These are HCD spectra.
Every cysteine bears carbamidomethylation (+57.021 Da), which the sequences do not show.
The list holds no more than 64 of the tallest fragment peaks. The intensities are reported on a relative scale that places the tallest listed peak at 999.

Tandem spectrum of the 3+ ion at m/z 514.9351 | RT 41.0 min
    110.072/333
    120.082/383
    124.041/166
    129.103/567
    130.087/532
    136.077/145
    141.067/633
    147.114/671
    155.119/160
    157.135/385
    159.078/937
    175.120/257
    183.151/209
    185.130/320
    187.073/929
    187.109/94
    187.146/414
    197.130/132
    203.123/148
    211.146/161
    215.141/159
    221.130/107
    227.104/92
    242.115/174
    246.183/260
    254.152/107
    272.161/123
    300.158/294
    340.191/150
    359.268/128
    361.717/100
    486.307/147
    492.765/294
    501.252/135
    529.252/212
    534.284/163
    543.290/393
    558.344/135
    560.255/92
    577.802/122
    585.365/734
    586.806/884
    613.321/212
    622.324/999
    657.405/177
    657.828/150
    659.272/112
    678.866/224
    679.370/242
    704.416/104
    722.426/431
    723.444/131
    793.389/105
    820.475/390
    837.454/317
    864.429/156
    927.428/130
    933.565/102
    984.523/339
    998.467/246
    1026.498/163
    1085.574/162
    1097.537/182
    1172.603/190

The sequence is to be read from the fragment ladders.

Precursor m/z 514.9351, charge 3+, neutral mass 1541.783 Da.

y ladder, read from the C-terminal end, beginning with water plus a proton (19.018):
y1 147.114: +128.096 = K
y2 246.183: +99.069 = V
y3 359.268: +113.085 = L/I
y5 585.365: +226.097 = perhaps E + P (order unknown)
y6 722.426: +137.061 = H
y7 837.454: +115.028 = D
y8 984.523: +147.069 = F
y9 1085.574: +101.051 = T
y10 1172.603: +87.029 = S
Step from the last y ion to MH+: 370.19 = an unread stretch

Series: b; read from: N-terminus; start: a proton (1.007):
b 187.073: +186.066 = perhaps W, or A + D, or E + G (order unknown)
b 300.158: +113.085 = L/I

Between the cleavages of b 300.158 and y 1172.603, by the precursor mass: 71.04 = A

These singly charged ions give only part of the sequence: <gap 186.066>LASTFDH<gap 226.097>LVK. Mass does not tell L from I, so L stands for either.

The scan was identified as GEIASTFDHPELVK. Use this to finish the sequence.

GE weighs 186.064, for the gap of 186.066.
PE weighs 226.095, for the gap of 226.097.
Whole peptide: calculated 1541.773 Da, measured 1541.783.

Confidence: 0.99
What each peak is:
  622.324 y11++
  159.078 a2
  187.073 b2
  586.806 y10++
  585.365 y5
  147.114 y1
  129.103 y1-H2O
  130.087 y1-NH3
  722.426 y6
  543.290 y9++
  157.135 internal-IA-CO
  120.082 Imm-F
  984.523 y8
  110.072 Imm-H
  185.130 internal-IA
  837.454 y7
  492.765 y8++
  300.158 b3
  246.183 y2
  679.370 y12++ iso1
  678.866 y12++
  613.321 y11-H2O++
  1172.603 y10
  534.284 y9-H2O++
  1085.574 y9
  340.191 internal-PEL
  359.268 y3
  272.161 a3
  577.802 y10-H2O++
  704.416 y6-H2O
  361.717 y6++
  227.104 internal-PE